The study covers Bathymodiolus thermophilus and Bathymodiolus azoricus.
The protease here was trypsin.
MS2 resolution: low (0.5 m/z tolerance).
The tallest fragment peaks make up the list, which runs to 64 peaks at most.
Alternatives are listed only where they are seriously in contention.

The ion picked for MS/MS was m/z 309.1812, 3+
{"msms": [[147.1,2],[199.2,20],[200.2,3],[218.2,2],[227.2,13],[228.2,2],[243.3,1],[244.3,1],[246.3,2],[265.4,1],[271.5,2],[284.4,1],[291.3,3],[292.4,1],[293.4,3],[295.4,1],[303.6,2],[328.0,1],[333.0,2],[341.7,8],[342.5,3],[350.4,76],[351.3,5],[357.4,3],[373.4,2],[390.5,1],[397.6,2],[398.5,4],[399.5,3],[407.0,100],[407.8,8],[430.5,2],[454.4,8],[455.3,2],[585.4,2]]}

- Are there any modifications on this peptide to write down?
  The answer is no.

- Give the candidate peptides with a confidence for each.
  LLNMGLHK
P(correct): 0.99

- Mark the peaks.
  407.0,y7^2
350.4,y6^2
199.2,a2 or y3^2
227.2,b2
454.4,y4
293.4,y5^2
455.3,y4 iso1

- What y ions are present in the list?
  y4, y5, y6 and y7.

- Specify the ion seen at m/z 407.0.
  Peak at m/z 407.0, assigned y7^2: the last 7 residues (LNMGLHK), charge 2+.

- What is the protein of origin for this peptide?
  AprA (aprA, A8JZM3, Bathymodiolus thermophilus), residues 533 to 540; the same sequence is also encoded elsewhere (other genes: 1).